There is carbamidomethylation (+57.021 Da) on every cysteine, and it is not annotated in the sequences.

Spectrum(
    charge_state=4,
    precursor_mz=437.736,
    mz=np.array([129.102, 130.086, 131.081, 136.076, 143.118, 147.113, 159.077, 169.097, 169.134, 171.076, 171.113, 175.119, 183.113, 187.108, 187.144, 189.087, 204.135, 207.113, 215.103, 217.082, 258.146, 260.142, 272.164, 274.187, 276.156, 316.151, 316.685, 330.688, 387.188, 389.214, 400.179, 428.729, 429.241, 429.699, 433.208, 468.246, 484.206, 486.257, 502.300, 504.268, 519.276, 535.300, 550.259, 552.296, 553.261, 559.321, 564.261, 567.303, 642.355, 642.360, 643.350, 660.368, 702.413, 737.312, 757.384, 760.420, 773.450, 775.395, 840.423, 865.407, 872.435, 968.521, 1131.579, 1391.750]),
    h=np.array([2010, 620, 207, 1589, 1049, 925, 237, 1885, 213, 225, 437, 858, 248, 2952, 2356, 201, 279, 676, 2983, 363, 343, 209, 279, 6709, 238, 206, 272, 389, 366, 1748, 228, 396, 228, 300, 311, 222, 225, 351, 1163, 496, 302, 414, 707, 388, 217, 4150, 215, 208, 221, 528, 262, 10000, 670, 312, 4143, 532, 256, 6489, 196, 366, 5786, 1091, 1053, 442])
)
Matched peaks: 147.11: y(1); 276.16: y(2); 504.27: y(4); 968.52: b(9); 1131.58: b(10); 129.10: y(1)-H2O; 130.09: y(1)-NH3; 258.15: y(2)-H2O; 486.26: y(4)-H2O; 136.08: imm. Y
Potential peptides:
1. KPASLGREEYIEVEK	very likely
Intensity explained: 12% | Backbone bonds with an ion: 5 of 14 | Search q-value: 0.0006 | Protein match: Alpha/beta hydrolase fold protein (Fjoh_3736, A5FDH2) | Position in protein: 30-44 | Species: Flavobacterium johnsoniae

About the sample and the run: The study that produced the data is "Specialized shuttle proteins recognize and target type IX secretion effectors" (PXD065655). The biological source of the sample is Flavobacterium johnsoniae. Experimental condition: strain: CJ1827 (streptomycin-resistant derivative of ATCC 17061); material: cell lysate; medium: Casitone Yeast Extract (CYE); extract: anti-GFP co-immunoprecipitation after DSSO cross-linking. The digesting enzyme was trypsin. Data acquired on Q Exactive Plus. Multiply charged fragments may be listed at their singly charged m/z, since the data were charge-deconvoluted.